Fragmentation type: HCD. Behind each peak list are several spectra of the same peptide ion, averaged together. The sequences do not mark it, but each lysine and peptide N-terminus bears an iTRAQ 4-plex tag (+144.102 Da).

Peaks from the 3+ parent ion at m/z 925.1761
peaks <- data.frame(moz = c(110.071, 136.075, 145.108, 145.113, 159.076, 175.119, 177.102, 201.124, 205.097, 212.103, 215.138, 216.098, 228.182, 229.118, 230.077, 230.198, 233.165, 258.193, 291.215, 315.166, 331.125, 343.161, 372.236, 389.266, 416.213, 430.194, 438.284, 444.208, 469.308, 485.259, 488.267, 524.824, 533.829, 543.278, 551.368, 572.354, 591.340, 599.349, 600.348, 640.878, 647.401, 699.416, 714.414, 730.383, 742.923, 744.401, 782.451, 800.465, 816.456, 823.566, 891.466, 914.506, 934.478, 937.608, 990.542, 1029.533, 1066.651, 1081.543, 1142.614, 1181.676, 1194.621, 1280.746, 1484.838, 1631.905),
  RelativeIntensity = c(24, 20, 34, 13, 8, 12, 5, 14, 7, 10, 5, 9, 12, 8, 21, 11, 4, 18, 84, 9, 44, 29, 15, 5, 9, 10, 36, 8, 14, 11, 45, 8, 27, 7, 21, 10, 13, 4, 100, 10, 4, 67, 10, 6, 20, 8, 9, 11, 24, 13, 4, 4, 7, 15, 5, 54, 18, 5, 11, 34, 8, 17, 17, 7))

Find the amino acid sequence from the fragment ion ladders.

The precursor m/z of 925.1761 at charge 3+ translates to a neutral mass of 2772.506 Da.

Start at 19.018 (water plus a proton) and follow the y series from the C-terminus:
y1 291.215: +272.197 = K(+144.10)
y2 438.284: +147.069 = F
y3 551.368: +113.084 = L/I
y4 823.566: +272.198 = K(+144.10)
y5 937.608: +114.042 = N
y6 1066.651: +129.043 = E
y7 1181.676: +115.025 = D
y8 1280.746: +99.070 = V
y10 1484.838: +204.092 = a gap that fits F + G (order open)
y11 1631.905: +147.067 = F
From: last y ion; to: whole peptide (MH+); difference: 1141.61 = a gap, not read here

b ions in order from the N-terminus, measured from a proton (1.007):
b1 258.193: +257.186 = L/I with the terminal +144.10
b2 372.236: +114.043 = N
b4 600.348: +228.112 = a gap that fits D + L/I, or E + V, or M + P (order open)
b5 699.416: +99.068 = V
b6 800.465: +101.049 = T
b ion 914.506: +114.041 = maybe N, or G + G
b ion 1029.533: +115.027 = D
b ion 1142.614: +113.081 = L/I

That gives LN<228.112>VT<114.041>DLF<204.092>VDENKLFK; these steps do not settle the rest. I and L are not distinguished.

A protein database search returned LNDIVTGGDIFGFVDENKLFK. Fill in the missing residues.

DI weighs 228.111, for the gap of 228.112.
GG weighs 114.043, for the gap of 114.041.
GF weighs 204.090, for the gap of 204.092.
Calculated mass 2772.506 Da; observed 2772.506 Da.

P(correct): 0.99
Explained peaks: {"b4": 600.348, "y1": 291.215, "b5": 699.416, "b9": 1029.533, "internal TGGD": 331.125, "y2": 438.284, "y7": 1181.676, "whole tag": 145.108, "internal NDI": 343.161, "y6(2+)": 533.829, "y11(2+)": 816.456, "internal ND": 230.077, "y3": 551.368, "y10(2+)": 742.923, "b1": 258.193, "y6": 1066.651, "y10": 1484.838, "y8": 1280.746, "y5": 937.608, "b2": 372.236, "internal VT": 201.124, "y5(2+)": 469.308, "y7(2+)": 591.340, "y4": 823.566, "b6": 800.465, "a1": 230.198, "b10": 1142.614, "a4": 572.354, "y8(2+)": 640.878, "y9(2+)": 714.414, "internal TGG": 216.098, "b6-H2O": 782.451, "internal VTGG": 315.166, "y6-H2O(2+)": 524.824, "internal TG": 159.076, "internal DI": 229.118, "y11": 1631.905, "internal FG": 205.097, "internal FG-CO": 177.102, "b8": 914.506, "internal NKLF": 647.401}